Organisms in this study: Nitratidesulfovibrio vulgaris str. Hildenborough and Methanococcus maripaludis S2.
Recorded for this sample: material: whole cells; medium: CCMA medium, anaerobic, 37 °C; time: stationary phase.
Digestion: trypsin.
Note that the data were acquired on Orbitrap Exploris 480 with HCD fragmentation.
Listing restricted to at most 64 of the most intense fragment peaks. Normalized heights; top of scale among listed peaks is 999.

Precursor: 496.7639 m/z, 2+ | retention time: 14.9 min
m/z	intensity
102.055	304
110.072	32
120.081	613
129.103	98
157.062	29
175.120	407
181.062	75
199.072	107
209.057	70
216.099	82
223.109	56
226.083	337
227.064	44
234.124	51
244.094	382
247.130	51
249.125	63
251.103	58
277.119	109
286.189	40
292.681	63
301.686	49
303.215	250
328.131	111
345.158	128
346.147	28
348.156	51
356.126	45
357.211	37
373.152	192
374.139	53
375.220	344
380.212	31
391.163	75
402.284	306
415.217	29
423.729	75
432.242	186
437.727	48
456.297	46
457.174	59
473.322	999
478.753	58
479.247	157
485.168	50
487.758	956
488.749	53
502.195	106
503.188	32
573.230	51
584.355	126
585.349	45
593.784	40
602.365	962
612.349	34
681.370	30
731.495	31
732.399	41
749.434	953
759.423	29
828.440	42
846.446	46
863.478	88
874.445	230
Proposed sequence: ENFEAVKR
Confidence: firm, 99%
Modifications: none
Elemental formula: C43H69N13O14
Precursor mass error: +4.6 ppm
Backbone bonds with an ion: 7 of 7
Protein match: Coenzyme F420 hydrogenase subunit alpha (fruA, Q6LXG9)
Location: 295-302
Taxon: Methanococcus maripaludis
Order not fixed by the main ion series: none
Fragment annotation:
* 473.322 = y4
* 602.365 = y5
* 487.758 = parent-H2O 2+
* 749.434 = y6
* 120.081 = Imm-F
* 175.120 = y1
* 244.094 = b2
* 375.220 = y6 2+
* 226.083 = b2-H2O
* 402.284 = y3
* 102.055 = a1
* 303.215 = y2
* 373.152 = b3-H2O
* 432.242 = y7 2+
* 584.355 = y5-H2O
* 277.119 = internal FE
* 502.195 = b4-H2O
* 863.478 = y7
* 216.099 = a2
* 391.163 = b3
* 423.729 = y7-NH3 2+
* 292.681 = y5-H2O 2+
* 249.125 = internal FE-CO
* 374.139 = b3-NH3
* 573.230 = b5-H2O
* 348.156 = internal FEA
* 301.686 = y5 2+
* 846.446 = y7-NH3
* 456.297 = y4-NH3
* 227.064 = b2-NH3
* 286.189 = y2-NH3